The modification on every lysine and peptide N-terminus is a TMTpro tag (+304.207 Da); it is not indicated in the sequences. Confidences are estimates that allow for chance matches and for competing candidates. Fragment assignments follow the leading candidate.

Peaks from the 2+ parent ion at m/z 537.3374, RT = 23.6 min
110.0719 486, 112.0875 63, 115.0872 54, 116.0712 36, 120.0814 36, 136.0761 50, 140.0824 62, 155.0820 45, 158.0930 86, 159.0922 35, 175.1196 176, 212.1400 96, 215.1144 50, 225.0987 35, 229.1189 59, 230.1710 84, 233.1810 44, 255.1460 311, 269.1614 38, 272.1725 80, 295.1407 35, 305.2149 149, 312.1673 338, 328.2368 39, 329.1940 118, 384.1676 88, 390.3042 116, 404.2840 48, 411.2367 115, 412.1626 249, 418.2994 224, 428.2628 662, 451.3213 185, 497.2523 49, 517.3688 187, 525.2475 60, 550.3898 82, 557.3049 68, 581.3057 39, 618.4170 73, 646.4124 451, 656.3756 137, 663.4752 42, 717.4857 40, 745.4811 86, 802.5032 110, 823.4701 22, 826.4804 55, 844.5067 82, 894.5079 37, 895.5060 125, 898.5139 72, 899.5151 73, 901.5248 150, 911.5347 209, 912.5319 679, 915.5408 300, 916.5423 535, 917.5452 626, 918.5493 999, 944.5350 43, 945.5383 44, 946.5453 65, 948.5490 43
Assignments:
| m/z | ion |
|---|---|
| 112.09 | imm R-NH3 |
| 158.09 | y1-NH3 |
| 175.12 | y1 |
| 255.15 | y2-NH3 |
| 272.17 | y2 |
| 305.21 | tag ion |
| 312.17 | y3-NH3 |
| 329.19 | y3 |
| 390.30 | a1 |
| 411.24 | y4-NH3 |
| 418.30 | b1 |
| 428.26 | y4 |
| 517.37 | b2 |
| 557.30 | y5 |
| 618.42 | a3 |
| 646.41 | b3 |
| 656.38 | y6 |
| 717.49 | a4 |
| 745.48 | b4 |
| 802.50 | b5 |
Rank 1: IVEVGPR
ID confidence: very strong, 99%
Monoisotopic mass: 1072.6565 Da
Mass error: +3.5 ppm
Share of listed intensity explained: 36%
Backbone bonds with an ion: 6 of 6
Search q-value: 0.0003
Measured neutral mass: 1072.660 Da
Stretches of unproven order: none

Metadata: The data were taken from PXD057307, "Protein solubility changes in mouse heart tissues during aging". Material from Mus musculus was analysed. Sample conditions: material: heart tissue; fraction: 31. enzyme=trypsin. Precursors were fragmented using HCD; instrument: Q Exactive HF.